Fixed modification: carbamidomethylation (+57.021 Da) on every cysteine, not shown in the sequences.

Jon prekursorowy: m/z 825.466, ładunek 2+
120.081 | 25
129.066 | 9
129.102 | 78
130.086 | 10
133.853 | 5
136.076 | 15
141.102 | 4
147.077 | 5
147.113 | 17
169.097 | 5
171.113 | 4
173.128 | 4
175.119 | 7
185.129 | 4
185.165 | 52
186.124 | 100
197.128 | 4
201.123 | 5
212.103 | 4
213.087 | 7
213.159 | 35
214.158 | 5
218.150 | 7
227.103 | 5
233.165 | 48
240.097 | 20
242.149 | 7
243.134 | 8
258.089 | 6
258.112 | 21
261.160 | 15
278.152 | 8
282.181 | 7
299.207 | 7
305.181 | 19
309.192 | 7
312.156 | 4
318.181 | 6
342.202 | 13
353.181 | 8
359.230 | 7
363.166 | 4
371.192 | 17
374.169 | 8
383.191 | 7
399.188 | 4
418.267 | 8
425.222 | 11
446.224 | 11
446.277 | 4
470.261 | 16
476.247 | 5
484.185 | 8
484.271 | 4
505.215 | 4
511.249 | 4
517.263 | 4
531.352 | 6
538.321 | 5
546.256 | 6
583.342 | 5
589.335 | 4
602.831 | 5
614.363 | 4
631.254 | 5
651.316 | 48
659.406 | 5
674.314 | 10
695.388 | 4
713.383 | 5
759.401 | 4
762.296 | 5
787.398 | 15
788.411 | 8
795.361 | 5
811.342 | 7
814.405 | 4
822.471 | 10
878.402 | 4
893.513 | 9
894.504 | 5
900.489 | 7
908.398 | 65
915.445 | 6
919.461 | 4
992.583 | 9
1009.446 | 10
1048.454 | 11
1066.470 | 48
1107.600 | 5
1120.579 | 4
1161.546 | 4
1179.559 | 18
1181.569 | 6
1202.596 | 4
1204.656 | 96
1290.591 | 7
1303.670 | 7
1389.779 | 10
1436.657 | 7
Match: FIGKPDVAYQLISAK, 99%
Matched intensity: 36% | Organism: Mus musculus | Neutral mass: 1648.917 Da
Fragment assignments: 120.081 is imm. F, 129.102 is y1-H2O, 130.086 is y1-NH3, 136.076 is imm. Y, 147.113 is y1, 201.123 is y2-NH3, 218.150 is y2, 233.165 is a2, 261.160 is b2, 299.207 is int(IGK), 305.181 is y3, 312.156 is int(PDV), 318.181 is b3, 363.166 is int(AYQ), 383.191 is int(PDVA), 418.267 is y4, 446.277 is b4, 476.247 is int(AYQL), 531.352 is y5, 546.256 is int(PDVAY), 602.831 is y11++, 659.406 is y6, 674.314 is int(PDVAYQ), 695.388 is y13++, 822.471 is y7, 893.513 is y8, 992.583 is y9, 1107.600 is y10, 1204.656 is y11, 1389.779 is y13
Apparently also in the isolation window: VIEQLGTPCPEFMK, 2+, precursor 824.91. Ions: 213.159 is b2, 278.152 is y2, 342.202 is b3, 425.222 is y3, 470.261 is b4, 583.342 is b5, 651.316 is y5, 811.342 is y6, 908.398 is y7, 1009.446 is y8, 1066.470 is y9, 1179.559 is y10, 1436.657 is y12

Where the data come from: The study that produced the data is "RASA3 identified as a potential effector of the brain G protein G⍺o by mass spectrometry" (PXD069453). Biological source: Mus musculus. Sample details: material: whole brain lysate immunoprecipitate; treatment: anti-Gαo IP, GTPγS; dose: 100 µM nucleotide; extract: gel plug in-gel tryptic digest. Digest: trypsin. The peptide ions were fragmented by HCD; the mass spectrometer was Q Exactive Plus.